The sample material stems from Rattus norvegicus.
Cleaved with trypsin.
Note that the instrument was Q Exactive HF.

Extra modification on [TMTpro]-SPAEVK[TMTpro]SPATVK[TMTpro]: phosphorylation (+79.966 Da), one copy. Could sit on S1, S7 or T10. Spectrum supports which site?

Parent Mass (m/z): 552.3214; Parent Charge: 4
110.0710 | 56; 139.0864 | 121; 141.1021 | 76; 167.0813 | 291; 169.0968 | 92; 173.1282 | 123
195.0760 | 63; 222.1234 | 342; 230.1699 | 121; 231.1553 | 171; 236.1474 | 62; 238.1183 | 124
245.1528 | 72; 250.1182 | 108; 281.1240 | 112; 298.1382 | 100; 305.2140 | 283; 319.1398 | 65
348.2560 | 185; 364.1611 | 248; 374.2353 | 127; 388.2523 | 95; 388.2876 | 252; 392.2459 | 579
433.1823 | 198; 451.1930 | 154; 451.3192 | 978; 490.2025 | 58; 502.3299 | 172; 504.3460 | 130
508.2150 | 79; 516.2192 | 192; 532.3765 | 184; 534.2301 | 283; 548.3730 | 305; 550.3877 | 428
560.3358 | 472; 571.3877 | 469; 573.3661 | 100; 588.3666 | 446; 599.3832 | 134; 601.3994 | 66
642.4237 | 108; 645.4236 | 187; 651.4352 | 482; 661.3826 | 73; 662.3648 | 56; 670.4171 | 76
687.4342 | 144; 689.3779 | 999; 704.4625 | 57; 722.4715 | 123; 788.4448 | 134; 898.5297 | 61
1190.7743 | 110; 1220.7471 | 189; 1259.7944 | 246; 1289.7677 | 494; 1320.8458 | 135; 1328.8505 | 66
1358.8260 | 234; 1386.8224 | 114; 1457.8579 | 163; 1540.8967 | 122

Supporting ion data: y3 at 651.4352 and y4 at 722.4715. Fit: S7, not T10. ion(s): b1 at 392.2459, b3 at 560.3358 and b4 at 689.3779 | fits: S7 | does not fit: S1. The location is S7: [TMTpro]-SPAEVK[TMTpro]S[Phospho]PATVK[TMTpro].

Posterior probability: 99%
What each peak is:
141.10 PA-CO internal
169.10 PA internal
298.14 PAE internal
305.21 intact tag
392.25 b1
451.32 y1
532.38 y2-H2O
550.39 y2
560.34 b3
651.44 y3
661.38 a4
689.38 b4
704.46 y4-H2O
722.47 y4
788.44 b5
1220.75 b6
1289.77 b7-H3PO4
1320.85 y7-H3PO4
1386.82 b8-H3PO4
1457.86 b9-H3PO4